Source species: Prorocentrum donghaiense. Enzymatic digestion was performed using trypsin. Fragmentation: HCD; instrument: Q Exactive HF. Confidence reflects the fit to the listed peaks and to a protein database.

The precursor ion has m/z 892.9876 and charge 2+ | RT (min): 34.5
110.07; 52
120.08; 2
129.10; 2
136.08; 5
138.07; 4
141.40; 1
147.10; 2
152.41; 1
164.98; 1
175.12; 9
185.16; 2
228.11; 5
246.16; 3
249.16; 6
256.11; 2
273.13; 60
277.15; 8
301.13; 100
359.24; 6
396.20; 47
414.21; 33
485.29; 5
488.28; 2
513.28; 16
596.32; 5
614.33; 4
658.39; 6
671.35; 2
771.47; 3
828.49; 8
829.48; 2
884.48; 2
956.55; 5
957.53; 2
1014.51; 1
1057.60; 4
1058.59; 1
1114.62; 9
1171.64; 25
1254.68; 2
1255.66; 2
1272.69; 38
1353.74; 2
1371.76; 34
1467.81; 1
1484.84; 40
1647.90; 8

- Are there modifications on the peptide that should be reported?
  No, there is none to report.

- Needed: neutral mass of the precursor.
  A neutral mass of 1783.961 Da follows from (m/z − 1.00728) × 2.

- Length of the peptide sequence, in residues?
  A total of 17 residues.

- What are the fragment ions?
  - y1 +R, 175.12
- y2 +A, 246.16
- y3 +I, 359.24
- y4 +E, 488.28
- y6 +GL, 658.39
- y7 +L, 771.47
- y8 +G, 828.49
- y9 +Q, 956.55
- y10 +T, 1057.60
- y11 +G, 1114.62
- y12 +G, 1171.64
- y13 +T, 1272.69
- y14 +V, 1371.76
- y15 +I, 1484.84
- y16 +Y, 1647.90
- b2 +HY, 301.13
- b3 +I, 414.21
- b4 +V, 513.28
- b5 +T, 614.33
- b6 +G, 671.35
- y13-H2O, 1254.68
- y13-NH3, 1255.66
- y14-H2O, 1353.74
- y15-NH3, 1467.81
- b3-H2O, 396.20
- b5-H2O, 596.32
- a2, 273.13
- a4, 485.29
- precursor-NH3^2, 884.48
- int YI-CO, 249.16
- int YI, 277.15
- imm. H, 110.07
- imm. Y, 136.08

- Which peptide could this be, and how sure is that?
  HYIVTGGTQGLGLEIAR [secure]